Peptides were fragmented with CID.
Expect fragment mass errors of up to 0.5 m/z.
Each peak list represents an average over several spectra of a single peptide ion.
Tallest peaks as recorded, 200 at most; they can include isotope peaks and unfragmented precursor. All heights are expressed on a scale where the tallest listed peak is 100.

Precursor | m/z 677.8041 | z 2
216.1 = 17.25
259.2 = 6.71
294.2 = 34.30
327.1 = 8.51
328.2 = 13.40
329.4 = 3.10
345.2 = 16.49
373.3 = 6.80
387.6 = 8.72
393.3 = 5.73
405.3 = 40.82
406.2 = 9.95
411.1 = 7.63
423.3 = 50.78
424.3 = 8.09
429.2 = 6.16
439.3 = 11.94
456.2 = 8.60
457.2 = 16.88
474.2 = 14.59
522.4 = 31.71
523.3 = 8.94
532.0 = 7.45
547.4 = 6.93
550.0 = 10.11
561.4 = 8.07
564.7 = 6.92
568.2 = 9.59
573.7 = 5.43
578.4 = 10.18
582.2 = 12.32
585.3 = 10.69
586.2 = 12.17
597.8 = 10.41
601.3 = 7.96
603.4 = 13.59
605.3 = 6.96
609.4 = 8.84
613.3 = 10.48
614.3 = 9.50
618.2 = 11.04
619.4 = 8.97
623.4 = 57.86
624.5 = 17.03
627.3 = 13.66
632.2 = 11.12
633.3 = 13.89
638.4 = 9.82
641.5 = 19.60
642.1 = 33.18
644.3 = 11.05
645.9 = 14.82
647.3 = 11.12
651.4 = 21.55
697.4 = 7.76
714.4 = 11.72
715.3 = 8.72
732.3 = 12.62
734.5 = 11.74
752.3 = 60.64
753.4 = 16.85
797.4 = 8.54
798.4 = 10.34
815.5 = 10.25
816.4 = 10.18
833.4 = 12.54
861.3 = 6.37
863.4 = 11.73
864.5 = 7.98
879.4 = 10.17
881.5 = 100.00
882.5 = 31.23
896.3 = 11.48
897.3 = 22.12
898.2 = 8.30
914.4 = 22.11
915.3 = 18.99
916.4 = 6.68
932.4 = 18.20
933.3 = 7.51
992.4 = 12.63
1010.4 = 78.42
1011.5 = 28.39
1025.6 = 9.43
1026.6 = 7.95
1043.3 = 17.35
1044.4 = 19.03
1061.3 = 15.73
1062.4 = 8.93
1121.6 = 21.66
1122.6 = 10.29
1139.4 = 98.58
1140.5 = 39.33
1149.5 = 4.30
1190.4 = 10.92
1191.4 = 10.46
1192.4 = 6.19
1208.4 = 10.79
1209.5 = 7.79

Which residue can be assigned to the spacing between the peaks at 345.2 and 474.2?
Gap of 129.0 observed, consistent with residue mass 129.0 for glutamate (E).

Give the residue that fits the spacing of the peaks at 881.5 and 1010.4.
The residue mass of glutamate (E) is 129.0, which matches the gap of 128.9.

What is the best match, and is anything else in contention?
TNEEEETVEFK
How sure: secure, 99%

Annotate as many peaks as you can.
294.2 → y2
423.3 → y3
522.4 → y4
623.4 → y5
752.3 → y6
881.5 → y7
1010.4 → y8
1139.4 → y9
627.3 → y10^2
216.1 → b2
345.2 → b3
474.2 → b4
603.4 → b5
732.3 → b6
833.4 → b7
932.4 → b8
1061.3 → b9
1208.4 → b10
605.3 → y5-H2O
863.4 → y7-H2O
327.1 → b3-H2O
328.2 → b3-NH3
456.2 → b4-H2O
457.2 → b4-NH3
585.3 → b5-H2O
586.2 → b5-NH3
914.4 → b8-H2O
1044.4 → b9-NH3
424.3 → y3 isotope
523.3 → y4 isotope
624.5 → y5 isotope
753.4 → y6 isotope
882.5 → y7 isotope
933.3 → b8 isotope
1011.5 → y8 isotope
1062.4 → b9 isotope
1140.5 → y9 isotope
1209.5 → b10 isotope

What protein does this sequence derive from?
Ran-specific GTPase-activating protein 1 (sbp1, Q09717), residues 88 to 98.

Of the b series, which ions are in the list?
b2, b3, b4, b5, b6, b7, b8, b9 and b10.